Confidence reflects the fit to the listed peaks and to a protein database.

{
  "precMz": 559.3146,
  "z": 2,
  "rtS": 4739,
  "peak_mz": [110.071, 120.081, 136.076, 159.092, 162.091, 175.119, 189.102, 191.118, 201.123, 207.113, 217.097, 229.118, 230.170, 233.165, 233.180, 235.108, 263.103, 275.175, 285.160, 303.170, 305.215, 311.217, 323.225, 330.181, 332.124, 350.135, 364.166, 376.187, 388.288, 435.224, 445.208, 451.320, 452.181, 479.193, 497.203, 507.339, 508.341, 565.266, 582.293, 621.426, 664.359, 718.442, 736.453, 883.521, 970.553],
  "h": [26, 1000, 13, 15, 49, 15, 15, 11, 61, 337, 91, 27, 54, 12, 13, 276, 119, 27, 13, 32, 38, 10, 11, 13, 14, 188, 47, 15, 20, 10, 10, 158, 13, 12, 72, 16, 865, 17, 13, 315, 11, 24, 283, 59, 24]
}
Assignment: FSFDLGK(tmtpro)
Confidence: 0.99
Chemical formula: C47[13C]7H81N9[15N]2O14
Theoretical neutral mass: 1116.6140 Da
Bonds covered: 6 of 6
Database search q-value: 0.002
Protein's organism: Rattus norvegicus
Neutral mass: 1116.615 Da
Explained peaks: imm F = 120.08 | int(DL-28) = 201.12 | a2 = 207.11 | b2-18 = 217.10 | int(DL) = 229.12 | b2 = 235.11 | int(FD) = 263.10 | cleaved tag = 305.22 | int(SFD-18) = 332.12 | int(SFD) = 350.14 | b3-18 = 364.17 | int(FDL) = 376.19 | y1 = 451.32 | b4-18 = 479.19 | b4 = 497.20 | y2 = 508.34 | y3 = 621.43 | y4-18 = 718.44 | y4 = 736.45 | y5 = 883.52 | y6 = 970.55

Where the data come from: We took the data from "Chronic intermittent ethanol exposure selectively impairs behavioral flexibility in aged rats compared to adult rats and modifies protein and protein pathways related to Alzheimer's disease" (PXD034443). Origin (species): Rattus norvegicus. Conditions of this sample: material: hippocampus; time: young adult (8 weeks old at start); tmt mix: ethanol gavage and water gavage rats; fraction: 5. Proteins were digested with trypsin. Measurements were performed with Q Exactive HF as the instrument.